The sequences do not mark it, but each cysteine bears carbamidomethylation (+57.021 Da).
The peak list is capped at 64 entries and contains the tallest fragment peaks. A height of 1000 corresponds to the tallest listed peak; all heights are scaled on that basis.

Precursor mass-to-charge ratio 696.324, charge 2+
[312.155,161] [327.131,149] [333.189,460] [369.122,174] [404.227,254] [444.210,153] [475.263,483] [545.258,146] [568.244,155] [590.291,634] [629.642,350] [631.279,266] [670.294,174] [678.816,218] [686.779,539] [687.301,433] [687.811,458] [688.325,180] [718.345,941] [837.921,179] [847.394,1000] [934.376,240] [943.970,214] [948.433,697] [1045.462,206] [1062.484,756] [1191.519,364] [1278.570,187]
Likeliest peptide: LSENTEQDAASAR [99%]
Monoisotopic mass: 1390.6325 Da
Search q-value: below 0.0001
Precursor neutral mass: 1390.633 Da
Assigned peaks:
y3 333.19
y4 404.23
y5 475.26
y6 590.29
y7 718.35
y8 847.39
y9 948.43
y10 1062.48
y11 1191.52
y12 1278.57
b4 444.21
b5 545.26
y10-NH3 1045.46
b3-H2O 312.16
precursor-NH3++ 687.81

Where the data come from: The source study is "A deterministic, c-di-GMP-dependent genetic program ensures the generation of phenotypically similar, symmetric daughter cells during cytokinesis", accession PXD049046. Species sampled: Myxococcus xanthus. Recorded for this sample: material: cells; treatment: biotin 100 µM and cephalexin 35 µg/ml; time: 4 h; medium: 1% CTT liquid medium; extract: streptavidin enrichment of biotinylated proteins, on-bead tryptic digest. Protein digestion was performed with trypsin. Instrument and fragmentation method: Orbitrap Exploris 480, HCD.